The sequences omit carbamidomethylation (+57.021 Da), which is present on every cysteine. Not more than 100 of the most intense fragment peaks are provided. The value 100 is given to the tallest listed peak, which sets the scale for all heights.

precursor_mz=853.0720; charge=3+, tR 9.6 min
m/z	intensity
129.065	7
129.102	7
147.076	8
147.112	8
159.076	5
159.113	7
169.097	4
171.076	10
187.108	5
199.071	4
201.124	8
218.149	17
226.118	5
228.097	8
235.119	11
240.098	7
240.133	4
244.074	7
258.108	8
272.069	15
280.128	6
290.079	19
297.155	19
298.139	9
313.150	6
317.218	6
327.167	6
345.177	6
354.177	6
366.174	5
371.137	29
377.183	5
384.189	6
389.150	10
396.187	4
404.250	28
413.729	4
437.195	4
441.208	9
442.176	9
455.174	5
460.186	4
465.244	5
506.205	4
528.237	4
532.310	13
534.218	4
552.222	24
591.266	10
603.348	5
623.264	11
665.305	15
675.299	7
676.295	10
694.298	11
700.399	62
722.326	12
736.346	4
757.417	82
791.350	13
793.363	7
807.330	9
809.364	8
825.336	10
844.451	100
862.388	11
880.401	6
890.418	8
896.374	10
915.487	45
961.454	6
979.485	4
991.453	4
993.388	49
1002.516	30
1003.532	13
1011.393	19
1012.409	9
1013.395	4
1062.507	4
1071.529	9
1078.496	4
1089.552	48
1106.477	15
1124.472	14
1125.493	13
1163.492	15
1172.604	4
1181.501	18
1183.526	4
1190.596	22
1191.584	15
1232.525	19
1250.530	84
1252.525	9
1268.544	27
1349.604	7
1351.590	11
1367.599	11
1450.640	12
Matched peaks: 129.102 y1-H2O+ | 147.112 y1+ | 159.076 internal-SA | 159.113 y3++ | 169.097 internal-AP | 187.108 internal-SV | 201.124 y2-NH3+ | 218.149 y2+ | 226.118 internal-GPA | 235.119 internal-PH | 272.069 b2-H2O+ | 290.079 b2+ | 297.155 internal-PAQ | 313.150 internal-ASGP | 317.218 y3+ | 345.177 internal-GSVT | 354.177 internal-GPAQ | 371.137 b3-H2O+ | 384.189 internal-PAQS | 389.150 b3+ | 404.250 y4+ | 413.729 y9-H2O++ | 437.195 internal-APHM | 442.176 b4-H2O+ | 460.186 b4+ | 506.205 b9++ | 532.310 y5+ | 552.222 internal-PHMAD | 603.348 y6+ | 665.305 internal-PHMADI | 675.299 b13-H2O++ | 676.295 b6-H2O+ | 694.298 b6+ | 700.399 y7+ | 757.417 y8+ | 807.330 b7-H2O+ | 825.336 b7+ | 844.451 y9+ | 896.374 b8+ | 915.487 y10+ | 993.388 b9-H2O+ | 1002.516 y11+ | 1011.393 b9+ | 1071.529 y12-H2O+ | 1089.552 y12+ | 1106.477 b10-H2O+ | 1124.472 b10+ | 1163.492 b11-H2O+ | 1172.604 y13-H2O+ | 1181.501 b11+ | 1190.596 y13+ | 1250.530 b12-H2O+ | 1268.544 b12+ | 1349.604 b13-H2O+ | 1367.599 b13+ | 1450.640 b14-H2O+
Suggested sequence: ECVAPHMADIGSVTSSASGPAQSVAK
Probability: 99%
Modifications: only the fixed ones
Monoisotopic mass: 2556.1948 Da
Error: -0.3 ppm
Explained intensity: 75%
Bond coverage: 23 of 25
Precursor neutral mass: 2556.194 Da

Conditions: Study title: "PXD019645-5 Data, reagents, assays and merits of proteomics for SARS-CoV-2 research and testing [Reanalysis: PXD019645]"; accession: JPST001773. Digest: trypsin. Spectra were acquired on Orbitrap Fusion Lumos.